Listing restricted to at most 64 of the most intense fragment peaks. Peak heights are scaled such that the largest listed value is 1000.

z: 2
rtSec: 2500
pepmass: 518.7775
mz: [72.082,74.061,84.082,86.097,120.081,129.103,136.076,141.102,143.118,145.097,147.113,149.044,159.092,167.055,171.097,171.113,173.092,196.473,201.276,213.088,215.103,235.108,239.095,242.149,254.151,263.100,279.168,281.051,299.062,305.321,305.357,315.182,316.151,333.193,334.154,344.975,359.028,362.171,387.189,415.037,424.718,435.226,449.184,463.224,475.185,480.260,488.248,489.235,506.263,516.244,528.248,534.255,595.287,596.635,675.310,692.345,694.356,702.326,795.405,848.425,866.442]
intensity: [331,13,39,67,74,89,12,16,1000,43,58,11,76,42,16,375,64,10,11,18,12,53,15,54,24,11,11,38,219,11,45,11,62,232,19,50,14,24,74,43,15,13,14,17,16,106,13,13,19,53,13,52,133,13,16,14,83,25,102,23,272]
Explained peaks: a2 143.118 | b2 171.113 | Imm-V 72.082 | y7 866.442 | y2 333.193 | y4 595.287 | y3 480.260 | y6 795.405 | y1-H2O 129.103 | y5 694.356 | Imm-W 159.092 | int ATVD 387.189 | Imm-F 120.081 | int AT 173.092 | int TVD 316.151 | y1 147.113 | b3 242.149 | int DF-CO 235.108 | int AT-CO 145.097 | Imm-K-NH3 84.082 | int VDF 362.171 | y7-H2O 848.425 | int FW 334.154 | y7-H2O++ 424.718 | int DFW 449.184 | Imm-T 74.061 | int VD 215.103 | int DF 263.100 | y2-H2O 315.182
Best candidate: AVATVDFWK [0.99]
Cleavages seen: 7 of 8; Protein match: Transketolase (BJF96_g2608, A0A2J8FS45); Protein's organism: Verticillium dahliae; Observed mass: 1035.540 Da

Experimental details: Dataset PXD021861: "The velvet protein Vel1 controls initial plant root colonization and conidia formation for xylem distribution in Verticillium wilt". Sample species: Verticillium dahliae JR2. Conditions of this sample: strain: JR2; material: vegetative mycelium; medium: potato dextrose medium; time: 72 h growth; extract: GFP-Trap affinity pull-down eluate. Protease for the digest: trypsin. Instrument: Q Exactive HF (fragmentation by HCD).